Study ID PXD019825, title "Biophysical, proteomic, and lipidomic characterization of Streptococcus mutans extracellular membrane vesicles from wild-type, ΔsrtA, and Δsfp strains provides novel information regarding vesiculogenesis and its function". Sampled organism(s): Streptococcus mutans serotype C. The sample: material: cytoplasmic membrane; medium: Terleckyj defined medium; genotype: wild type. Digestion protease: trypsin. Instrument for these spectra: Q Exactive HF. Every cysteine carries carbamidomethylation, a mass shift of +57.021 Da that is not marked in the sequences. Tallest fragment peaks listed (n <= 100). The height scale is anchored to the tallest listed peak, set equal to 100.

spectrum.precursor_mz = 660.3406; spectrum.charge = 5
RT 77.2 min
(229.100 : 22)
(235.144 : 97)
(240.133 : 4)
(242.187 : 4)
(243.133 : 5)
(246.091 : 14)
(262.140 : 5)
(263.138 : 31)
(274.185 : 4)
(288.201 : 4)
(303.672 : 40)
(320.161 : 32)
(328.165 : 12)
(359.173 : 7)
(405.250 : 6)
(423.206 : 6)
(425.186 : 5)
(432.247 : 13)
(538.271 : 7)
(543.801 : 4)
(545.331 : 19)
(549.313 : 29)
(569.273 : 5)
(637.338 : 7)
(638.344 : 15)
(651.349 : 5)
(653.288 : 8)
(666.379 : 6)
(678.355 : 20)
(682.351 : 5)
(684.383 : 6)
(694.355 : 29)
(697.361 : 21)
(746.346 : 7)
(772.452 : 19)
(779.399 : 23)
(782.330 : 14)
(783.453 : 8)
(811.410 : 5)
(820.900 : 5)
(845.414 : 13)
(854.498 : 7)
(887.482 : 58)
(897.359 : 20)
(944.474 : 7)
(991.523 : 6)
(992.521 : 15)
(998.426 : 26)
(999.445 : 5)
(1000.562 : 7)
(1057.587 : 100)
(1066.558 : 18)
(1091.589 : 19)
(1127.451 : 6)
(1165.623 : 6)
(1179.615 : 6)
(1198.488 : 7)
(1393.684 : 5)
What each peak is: 288.201 (y_2 +IR), 549.313 (y_4 +NF), 678.355 (y_5 +E), 779.399 (y_6 +T), 242.187 (b_2 +IK), 543.801 (b_9 2+)
Ranked matches:
* IKPSRFEEVVATTSLNRPGASDYTENFIR - weak
Probable co-eluting peptide: YVGLDGAVIGIDK/2 at m/z 660.36, with 262.140 (y_2), 263.138 (b_2), 320.161 (b_3), 432.247 (y_4), 545.331 (y_5), 772.452 (y_8), 887.482 (y_9), 1000.562 (y_10), 1057.587 (y_11)